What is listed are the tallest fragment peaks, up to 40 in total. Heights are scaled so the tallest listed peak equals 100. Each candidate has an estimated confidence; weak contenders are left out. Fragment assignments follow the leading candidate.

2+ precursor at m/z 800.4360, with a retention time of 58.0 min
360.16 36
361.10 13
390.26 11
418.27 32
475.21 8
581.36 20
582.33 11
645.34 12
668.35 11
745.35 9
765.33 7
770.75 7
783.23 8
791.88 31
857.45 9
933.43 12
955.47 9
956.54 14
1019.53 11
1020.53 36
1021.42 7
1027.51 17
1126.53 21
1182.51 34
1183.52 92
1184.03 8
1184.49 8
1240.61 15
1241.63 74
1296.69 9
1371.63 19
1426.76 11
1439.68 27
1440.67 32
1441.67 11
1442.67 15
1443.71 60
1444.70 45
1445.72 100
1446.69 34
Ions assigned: y3 360.16, y4 475.21, y6 645.34, y10 1019.53, y11 1182.51, b1 418.27, b2 581.36, b3 668.35, b6 955.47, b9 1240.61, a1 390.26, prec-H2O²⁺ 791.88
Putative peptide: [+304.2071]-LYSSTVAVDNAR (0.99)
Matched intensity: 24%
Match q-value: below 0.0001
Order not shown by the fragments: S4-V6, A7-V8, N10-R12

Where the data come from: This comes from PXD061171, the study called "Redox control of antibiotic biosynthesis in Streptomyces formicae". Material from Streptomyces formicae was analysed. Sample details: material: whole-cell biomass; medium: SFM agar; time: 5 days growth. Protein cleavage by trypsin. Acquisition details: instrument Orbitrap Eclipse, fragmentation CID. Fragment masses are of low resolution, good to about 0.5 m/z.